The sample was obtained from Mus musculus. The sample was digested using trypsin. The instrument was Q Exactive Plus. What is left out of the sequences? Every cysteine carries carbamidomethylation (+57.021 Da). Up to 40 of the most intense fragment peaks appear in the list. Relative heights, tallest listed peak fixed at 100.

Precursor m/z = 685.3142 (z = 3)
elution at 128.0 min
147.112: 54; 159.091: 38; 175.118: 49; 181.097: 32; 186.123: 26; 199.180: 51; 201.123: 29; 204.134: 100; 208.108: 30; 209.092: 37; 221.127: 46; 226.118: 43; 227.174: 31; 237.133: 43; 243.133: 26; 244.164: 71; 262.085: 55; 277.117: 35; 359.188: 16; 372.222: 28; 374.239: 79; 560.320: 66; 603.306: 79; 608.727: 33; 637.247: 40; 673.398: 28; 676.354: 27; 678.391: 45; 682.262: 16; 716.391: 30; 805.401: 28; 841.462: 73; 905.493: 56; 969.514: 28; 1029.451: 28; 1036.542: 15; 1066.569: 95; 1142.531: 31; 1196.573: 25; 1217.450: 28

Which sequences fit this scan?
- QPTFCSHCTDFIWGIGK: near certain

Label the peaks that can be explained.
147.11	y1
159.09	Imm-W
186.12	y2-H2O
204.13	y2
208.11	b2-H2O
209.09	b2-NH3
226.12	b2
374.24	y4
560.32	y5
608.73	b10-H2O++
673.40	y6
682.26	b11-H2O++
1036.54	y9
1196.57	y10

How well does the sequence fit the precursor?
That is an error of +1.1 ppm, since the calculated m/z is 685.3135.